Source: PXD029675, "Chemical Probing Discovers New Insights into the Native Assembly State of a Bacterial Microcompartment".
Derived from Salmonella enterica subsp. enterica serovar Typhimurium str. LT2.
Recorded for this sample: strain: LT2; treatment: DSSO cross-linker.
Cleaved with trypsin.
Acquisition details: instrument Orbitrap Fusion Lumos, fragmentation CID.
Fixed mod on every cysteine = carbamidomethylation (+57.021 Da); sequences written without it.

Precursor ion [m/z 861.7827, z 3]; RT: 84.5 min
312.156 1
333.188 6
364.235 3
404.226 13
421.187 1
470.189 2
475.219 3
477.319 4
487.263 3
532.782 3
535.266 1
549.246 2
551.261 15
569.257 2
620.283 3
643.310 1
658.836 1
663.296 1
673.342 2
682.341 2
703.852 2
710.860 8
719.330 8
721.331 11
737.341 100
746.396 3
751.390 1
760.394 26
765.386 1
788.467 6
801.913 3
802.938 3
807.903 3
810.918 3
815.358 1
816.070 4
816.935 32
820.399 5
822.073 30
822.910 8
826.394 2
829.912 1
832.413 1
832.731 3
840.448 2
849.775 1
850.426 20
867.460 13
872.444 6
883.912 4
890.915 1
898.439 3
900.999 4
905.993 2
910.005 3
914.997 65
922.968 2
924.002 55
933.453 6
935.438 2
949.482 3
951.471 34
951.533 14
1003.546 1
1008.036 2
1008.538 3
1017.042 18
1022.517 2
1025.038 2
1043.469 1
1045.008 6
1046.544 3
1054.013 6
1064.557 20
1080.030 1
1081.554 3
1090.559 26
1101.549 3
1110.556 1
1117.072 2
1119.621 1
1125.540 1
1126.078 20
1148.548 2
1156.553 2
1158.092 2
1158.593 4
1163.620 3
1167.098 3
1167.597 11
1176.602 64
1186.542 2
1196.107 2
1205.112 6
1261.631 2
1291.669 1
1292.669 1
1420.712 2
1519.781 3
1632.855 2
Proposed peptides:
* LHILPDVYPAGDEVLTIWM[+15.9949]ATGR | 98%
Modifications: oxidation on M19
Elemental formula: C118H183N29O34S
Monoisotopic mass: 2582.3203 Da
Matched intensity: 83%
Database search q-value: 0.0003
Precursor neutral mass: 2582.326 Da
Order not fixed by the main ion series: L1-H2, P5-V7, P9-A10, G11-D12
Peak identities: y6+ at 737.341, b17-H2O++ at 914.997, b21++ at 1176.602, b17++ at 924.002, y8+ at 951.471, b15++ at 816.935, b14++ at 760.394, b19++ at 1090.559, b20++ at 1126.078, y7+ at 850.426, y9+ at 1064.557, b18++ at 1017.042, y5+ at 551.261, b8+ at 951.533, b16++ at 867.460, y4+ at 404.226, b21-H2O++ at 1167.597, b13++ at 710.860, y6-H2O+ at 719.330, y19++ at 1054.013, y19-H2O++ at 1045.008, b7+ at 788.467, y8-H2O+ at 933.453, b22++ at 1205.112, y3+ at 333.188, b4+ at 477.319, y21-NH3++ at 1158.593, y10+ at 1163.620, b14+ at 1519.781, y20-H2O++ at 1101.549, y16++ at 898.439, b19-H2O++ at 1081.554, b3+ at 364.235, b18-H2O++ isotope at 1008.538, y9-H2O+ at 1046.544, int PDVY at 475.219, y5-CH4SO+ at 487.263, y15-H2O++ at 807.903, y9++ at 532.782, y21++ at 1167.098, b22-H2O++ at 1196.107, b13+ at 1420.712, y21-H2O++ at 1158.092, b18-H2O++ at 1008.036, b15+ at 1632.855, prec-CH4SO+++ at 840.448, int PAGDEV at 569.257, y6-CH4SO+ at 673.342, int PAGDE at 470.189, b20-H2O++ at 1117.072, b10+ at 1119.621, y20++ at 1110.556, y7-H2O+ at 832.413, int PDV at 312.156, b14-H2O++ at 751.390, y11+ at 1292.669, int PDVYPA at 643.310, b12+ at 1291.669